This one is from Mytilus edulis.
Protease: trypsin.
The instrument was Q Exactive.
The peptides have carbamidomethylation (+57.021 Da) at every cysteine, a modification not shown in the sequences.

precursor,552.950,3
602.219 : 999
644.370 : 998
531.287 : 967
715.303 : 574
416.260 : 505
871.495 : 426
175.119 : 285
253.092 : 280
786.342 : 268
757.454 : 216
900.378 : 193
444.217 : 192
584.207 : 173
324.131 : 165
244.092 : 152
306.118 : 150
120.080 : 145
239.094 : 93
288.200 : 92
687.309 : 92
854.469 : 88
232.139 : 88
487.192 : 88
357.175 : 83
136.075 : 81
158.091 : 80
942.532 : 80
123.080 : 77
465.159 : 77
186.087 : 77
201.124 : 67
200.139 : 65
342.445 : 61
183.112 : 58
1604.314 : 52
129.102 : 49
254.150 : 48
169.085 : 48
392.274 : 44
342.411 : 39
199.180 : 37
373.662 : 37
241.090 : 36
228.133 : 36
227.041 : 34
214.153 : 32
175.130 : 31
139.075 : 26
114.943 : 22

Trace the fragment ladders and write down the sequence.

The precursor at m/z 552.950 with charge 3+ has a neutral mass of 1655.828 Da.

The y-ion series, read from the C-terminus, with a start of 19.018 (water plus a proton):
y1 175.119: +156.101 = R
y2 288.200: +113.081 = L/I
y3 416.260: +128.060 = Q
y4 531.287: +115.027 = D
y5 644.370: +113.083 = L/I
y6 757.454: +113.084 = L/I
y7 871.495: +114.041 = N
y8 942.532: +71.037 = A
Taking the last y ion from MH+ leaves 714.30 = an open gap

b ions: N-terminus first, starting mass one proton (1.007):
b2 253.092: +252.085 = possibly D + H
b3 324.131: +71.039 = A
b4 487.192: +163.061 = Y
b5 602.219: +115.027 = D
b6 715.303: +113.084 = L/I
b7 786.342: +71.039 = A
b8 900.378: +114.036 = N

Together the steps give [252.085]AYDLANLLDQLR, with each open stretch written as its mass. Read L as L or I.

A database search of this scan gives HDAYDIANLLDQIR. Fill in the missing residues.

252.085 Da is HD, whose residues add up to 252.086.
Peptide mass: 1655.827 Da (calculated).

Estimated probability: 99%
Identified fragments: 175.12: y1, 288.20: y2, 416.26: y3, 531.29: y4, 644.37: y5, 757.45: y6, 871.50: y7, 942.53: y8, 253.09: b2, 324.13: b3, 487.19: b4, 602.22: b5, 715.30: b6, 786.34: b7, 900.38: b8, 158.09: y1-NH3, 854.47: y7-NH3, 306.12: b3-H2O, 584.21: b5-H2O, 687.31: a6, 186.09: internal AN, 200.14: internal NL-CO, 228.13: internal NL, 244.09: internal DQ, 357.18: internal LDQ, 465.16: internal DAYD, 136.08: Imm-Y